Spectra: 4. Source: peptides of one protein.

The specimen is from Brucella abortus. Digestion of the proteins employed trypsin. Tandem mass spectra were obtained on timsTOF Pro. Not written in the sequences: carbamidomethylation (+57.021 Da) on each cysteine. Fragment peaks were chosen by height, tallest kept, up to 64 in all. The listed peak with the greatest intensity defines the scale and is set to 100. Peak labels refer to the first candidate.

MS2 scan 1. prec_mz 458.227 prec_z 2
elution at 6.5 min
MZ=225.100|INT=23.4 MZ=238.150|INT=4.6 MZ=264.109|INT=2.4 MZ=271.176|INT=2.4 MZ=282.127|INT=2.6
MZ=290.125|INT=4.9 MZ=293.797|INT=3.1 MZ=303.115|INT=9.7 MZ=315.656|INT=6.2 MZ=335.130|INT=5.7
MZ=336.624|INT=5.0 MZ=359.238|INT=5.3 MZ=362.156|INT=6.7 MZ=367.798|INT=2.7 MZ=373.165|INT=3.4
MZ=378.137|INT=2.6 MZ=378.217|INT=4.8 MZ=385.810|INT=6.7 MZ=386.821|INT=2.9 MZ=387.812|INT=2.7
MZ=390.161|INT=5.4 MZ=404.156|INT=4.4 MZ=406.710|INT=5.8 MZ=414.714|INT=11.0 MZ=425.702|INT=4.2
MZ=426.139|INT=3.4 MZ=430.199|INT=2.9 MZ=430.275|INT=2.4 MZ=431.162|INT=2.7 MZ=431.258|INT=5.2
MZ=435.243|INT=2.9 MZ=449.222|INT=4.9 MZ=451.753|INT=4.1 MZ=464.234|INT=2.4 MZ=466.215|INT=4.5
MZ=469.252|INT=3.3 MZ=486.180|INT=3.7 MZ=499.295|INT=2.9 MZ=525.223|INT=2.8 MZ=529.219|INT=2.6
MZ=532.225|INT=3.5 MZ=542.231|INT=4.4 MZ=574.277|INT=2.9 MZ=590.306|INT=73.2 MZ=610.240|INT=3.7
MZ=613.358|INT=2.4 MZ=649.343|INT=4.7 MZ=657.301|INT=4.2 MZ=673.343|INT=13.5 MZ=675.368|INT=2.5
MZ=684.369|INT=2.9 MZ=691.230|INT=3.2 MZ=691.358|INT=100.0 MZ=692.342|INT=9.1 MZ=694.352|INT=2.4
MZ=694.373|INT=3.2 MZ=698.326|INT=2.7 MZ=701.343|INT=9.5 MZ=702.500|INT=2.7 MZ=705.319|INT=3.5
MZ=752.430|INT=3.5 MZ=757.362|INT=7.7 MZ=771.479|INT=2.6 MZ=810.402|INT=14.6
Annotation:
* 359.238 = y3
* 430.275 = y4
* 590.306 = y5
* 691.358 = y6
* 414.714 = y7^2
* 225.100 = b2
* 486.180 = b4
* 271.176 = y2-NH3
* 673.343 = y6-H2O
* 810.402 = y7-H2O
* 610.240 = b6-H2O
* 449.222 = precursor-H2O^2
* 303.115 = int. CAA
Candidates:
1. SHTCAALR	0.99

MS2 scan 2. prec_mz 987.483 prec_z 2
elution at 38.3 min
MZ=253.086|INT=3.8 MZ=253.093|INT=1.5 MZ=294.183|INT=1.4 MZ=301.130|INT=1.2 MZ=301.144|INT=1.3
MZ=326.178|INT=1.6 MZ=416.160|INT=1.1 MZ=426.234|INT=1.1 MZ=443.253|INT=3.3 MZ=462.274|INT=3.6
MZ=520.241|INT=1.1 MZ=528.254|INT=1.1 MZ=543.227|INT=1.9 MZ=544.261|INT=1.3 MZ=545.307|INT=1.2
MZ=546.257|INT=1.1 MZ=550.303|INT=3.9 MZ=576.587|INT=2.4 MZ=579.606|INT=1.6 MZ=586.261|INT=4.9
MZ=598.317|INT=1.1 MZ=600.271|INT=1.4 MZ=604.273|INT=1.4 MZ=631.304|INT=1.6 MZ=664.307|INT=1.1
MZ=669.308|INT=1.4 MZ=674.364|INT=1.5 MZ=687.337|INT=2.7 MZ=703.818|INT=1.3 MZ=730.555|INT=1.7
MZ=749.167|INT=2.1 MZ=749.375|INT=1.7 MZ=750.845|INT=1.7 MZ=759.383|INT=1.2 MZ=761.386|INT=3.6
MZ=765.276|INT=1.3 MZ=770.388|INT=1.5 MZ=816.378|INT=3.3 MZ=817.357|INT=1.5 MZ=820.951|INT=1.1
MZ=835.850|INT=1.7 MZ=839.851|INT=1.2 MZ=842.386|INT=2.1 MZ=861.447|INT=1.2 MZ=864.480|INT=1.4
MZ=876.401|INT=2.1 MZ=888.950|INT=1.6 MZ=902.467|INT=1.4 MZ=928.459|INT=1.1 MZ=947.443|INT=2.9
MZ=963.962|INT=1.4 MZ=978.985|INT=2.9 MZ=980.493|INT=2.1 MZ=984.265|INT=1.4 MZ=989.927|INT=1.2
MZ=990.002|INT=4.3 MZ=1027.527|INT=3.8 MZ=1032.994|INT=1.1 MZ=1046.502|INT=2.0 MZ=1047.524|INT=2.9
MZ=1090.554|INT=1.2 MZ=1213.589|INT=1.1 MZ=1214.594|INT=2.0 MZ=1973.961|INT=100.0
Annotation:
* 294.183 = y2
* 462.274 = y4
* 761.386 = y7
* 876.401 = y8
* 947.443 = y9
* 1046.502 = y10
* 861.447 = y16^2
* 253.093 = b2
* 416.160 = b3
* 586.261 = b5
* 928.459 = b8
* 1027.527 = b9
* 1213.589 = b11
* 669.308 = b6-H2O
* 978.985 = precursor-NH3^2
* 1973.961 = precursor
Candidates:
1. DHYGITQIVADPDSPAFK	0.99

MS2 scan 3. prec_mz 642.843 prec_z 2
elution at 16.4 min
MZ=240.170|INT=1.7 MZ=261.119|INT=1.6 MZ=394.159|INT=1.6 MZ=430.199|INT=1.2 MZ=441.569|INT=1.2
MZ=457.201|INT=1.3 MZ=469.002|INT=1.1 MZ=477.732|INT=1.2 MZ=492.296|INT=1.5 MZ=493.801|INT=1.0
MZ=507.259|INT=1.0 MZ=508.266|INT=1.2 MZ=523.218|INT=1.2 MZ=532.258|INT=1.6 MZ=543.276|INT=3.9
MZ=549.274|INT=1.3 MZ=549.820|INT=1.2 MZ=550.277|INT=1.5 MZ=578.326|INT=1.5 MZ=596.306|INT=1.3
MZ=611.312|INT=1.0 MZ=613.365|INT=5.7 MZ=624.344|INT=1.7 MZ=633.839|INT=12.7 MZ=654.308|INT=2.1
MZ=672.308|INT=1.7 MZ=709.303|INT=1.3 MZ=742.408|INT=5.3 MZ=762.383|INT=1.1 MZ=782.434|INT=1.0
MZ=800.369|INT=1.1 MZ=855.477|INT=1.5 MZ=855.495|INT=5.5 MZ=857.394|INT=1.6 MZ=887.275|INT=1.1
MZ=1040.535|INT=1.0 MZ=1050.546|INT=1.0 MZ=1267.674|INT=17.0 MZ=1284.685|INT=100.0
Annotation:
* 613.365 = y7
* 742.408 = y8
* 855.495 = y9
* 492.296 = y10^2
* 549.820 = y11^2
* 578.326 = y12^2
* 430.199 = b4
* 543.276 = b5
* 672.308 = b6
* 800.369 = b8
* 857.394 = b9
* 477.732 = b10^2
* 654.308 = b6-H2O
* 633.839 = precursor-H2O^2
* 1284.685 = precursor
Candidates:
1. EGDKLEGAGPIAK	0.99

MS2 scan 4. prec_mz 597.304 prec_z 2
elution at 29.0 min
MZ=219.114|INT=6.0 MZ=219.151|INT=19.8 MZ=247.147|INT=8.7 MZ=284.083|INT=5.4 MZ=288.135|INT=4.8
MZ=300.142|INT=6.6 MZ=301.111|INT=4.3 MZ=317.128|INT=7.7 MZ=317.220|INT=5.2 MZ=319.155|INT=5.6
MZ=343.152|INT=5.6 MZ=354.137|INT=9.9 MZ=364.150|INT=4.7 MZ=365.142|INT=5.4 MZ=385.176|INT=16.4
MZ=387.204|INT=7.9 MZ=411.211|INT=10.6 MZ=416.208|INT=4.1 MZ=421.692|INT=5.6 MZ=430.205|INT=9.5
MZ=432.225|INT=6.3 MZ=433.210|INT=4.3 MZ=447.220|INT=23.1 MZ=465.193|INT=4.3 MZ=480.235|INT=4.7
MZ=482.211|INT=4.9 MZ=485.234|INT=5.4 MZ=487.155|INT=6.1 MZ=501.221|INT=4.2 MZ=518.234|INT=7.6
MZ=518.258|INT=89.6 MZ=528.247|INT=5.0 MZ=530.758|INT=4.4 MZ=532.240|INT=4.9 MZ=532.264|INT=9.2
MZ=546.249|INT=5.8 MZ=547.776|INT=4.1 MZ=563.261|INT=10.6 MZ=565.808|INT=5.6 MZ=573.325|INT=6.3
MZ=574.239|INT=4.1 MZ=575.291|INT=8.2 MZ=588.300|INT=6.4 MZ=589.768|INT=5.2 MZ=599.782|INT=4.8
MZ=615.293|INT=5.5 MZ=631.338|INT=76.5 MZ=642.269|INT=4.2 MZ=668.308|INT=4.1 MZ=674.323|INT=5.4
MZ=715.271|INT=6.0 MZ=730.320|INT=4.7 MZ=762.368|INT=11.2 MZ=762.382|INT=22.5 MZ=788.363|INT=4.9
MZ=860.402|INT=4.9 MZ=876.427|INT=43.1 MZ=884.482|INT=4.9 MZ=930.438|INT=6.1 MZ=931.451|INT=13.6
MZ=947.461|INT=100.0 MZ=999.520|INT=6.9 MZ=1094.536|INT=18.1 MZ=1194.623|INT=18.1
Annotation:
* 447.220 = y4
* 518.258 = y5
* 631.338 = y6
* 762.382 = y7
* 876.427 = y8
* 947.461 = y9
* 1094.536 = y10
* 547.776 = y10^2
* 247.147 = b2
* 432.225 = b4
* 563.261 = b5
* 430.205 = y8-NH3^2
* 930.438 = y9-NH3
* 546.249 = b5-NH3
* 219.151 = a2
* 588.300 = precursor-H2O^2
* 219.114 = int. FA
* 317.128 = int. ANM
Candidates:
1. VFANMIANDAK	0.99

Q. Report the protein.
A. Aspartate--tRNA(Asp/Asn) ligase (aspS, Q57DZ8).

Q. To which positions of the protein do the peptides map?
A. SHTCAALR (6-13), DHYGITQIVADPDSPAFK (43-60), VFANMIANDAK (313-323), EGDKLEGAGPIAK (363-375).

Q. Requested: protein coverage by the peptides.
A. 50 of 595 amino acid residues (8%).